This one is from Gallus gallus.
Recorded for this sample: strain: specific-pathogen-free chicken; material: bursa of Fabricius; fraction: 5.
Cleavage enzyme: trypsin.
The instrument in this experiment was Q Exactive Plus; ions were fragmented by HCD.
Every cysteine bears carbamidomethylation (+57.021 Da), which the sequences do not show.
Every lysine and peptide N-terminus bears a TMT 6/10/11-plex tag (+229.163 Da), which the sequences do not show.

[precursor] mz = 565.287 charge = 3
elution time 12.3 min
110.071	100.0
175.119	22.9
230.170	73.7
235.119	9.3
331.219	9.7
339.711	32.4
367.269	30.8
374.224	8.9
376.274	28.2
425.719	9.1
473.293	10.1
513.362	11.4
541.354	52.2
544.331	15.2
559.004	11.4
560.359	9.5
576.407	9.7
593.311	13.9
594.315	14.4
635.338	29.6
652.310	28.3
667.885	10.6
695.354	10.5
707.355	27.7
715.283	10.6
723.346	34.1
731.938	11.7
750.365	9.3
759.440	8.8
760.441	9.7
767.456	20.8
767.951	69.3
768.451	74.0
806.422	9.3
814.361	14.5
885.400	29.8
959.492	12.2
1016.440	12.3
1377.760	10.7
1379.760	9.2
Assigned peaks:
y1 +R 175.119
y6 814.361
y7 +A 885.400
y8 +M 1016.440
b1 +T 331.219
b3 +PL 541.354
b4²⁺ +H 339.711
a3 513.362
Imm-H 110.071
whole tag 230.170
Possible identities:
* TPLHMAVECHNR (99%)
Chemical formula: C68[13C]4H117N22[15N]O20S2
Bond coverage: 6 of 11
Protein match: NFKB inhibitor epsilon (NFKBIE, A0A8V0Z434)
Precursor neutral mass: 1692.839 Da
Order not fixed by the main ion series: P2-L3, V7-N11